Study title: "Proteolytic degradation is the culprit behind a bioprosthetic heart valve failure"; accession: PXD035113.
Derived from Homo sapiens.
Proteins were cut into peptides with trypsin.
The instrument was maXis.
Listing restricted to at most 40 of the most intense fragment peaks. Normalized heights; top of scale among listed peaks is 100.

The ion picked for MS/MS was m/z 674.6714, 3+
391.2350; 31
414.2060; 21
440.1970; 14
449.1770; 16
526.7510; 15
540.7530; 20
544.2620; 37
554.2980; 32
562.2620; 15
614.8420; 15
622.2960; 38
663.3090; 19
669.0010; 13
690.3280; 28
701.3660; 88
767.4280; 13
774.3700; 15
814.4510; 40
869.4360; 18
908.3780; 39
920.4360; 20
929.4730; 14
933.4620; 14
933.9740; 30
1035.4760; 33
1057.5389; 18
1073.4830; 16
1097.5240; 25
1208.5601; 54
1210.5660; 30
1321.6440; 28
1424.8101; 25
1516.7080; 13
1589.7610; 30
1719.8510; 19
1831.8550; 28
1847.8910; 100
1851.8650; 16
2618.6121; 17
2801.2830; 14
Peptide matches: {"(+57.02)-VQEAHLTEDQIFYFPK": "fairly high"}
PTMs: carbamidomethylation on the N-terminus | Share of listed intensity explained: 48% | Bond coverage: 9 of 15 | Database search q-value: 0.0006 | Protein's organism: Homo sapiens | Precursor neutral mass: 2020.992 Da | Residues the ladder does not order: E3-H5, L6-E8, F14-K16
Fragment assignments: 391.2350 (y3); 540.7530 (b9(2+)); 554.2980 (y4); 622.2960 (b5); 669.0010 (p-NH3(3+)); 701.3660 (y5); 814.4510 (y6); 869.4360 (y14(2+)); 933.4620 (y15(2+)); 1057.5389 (y8); 1208.5601 (b10); 1321.6440 (b11); 1719.8510 (y14-H2O); 1847.8910 (y15-H2O)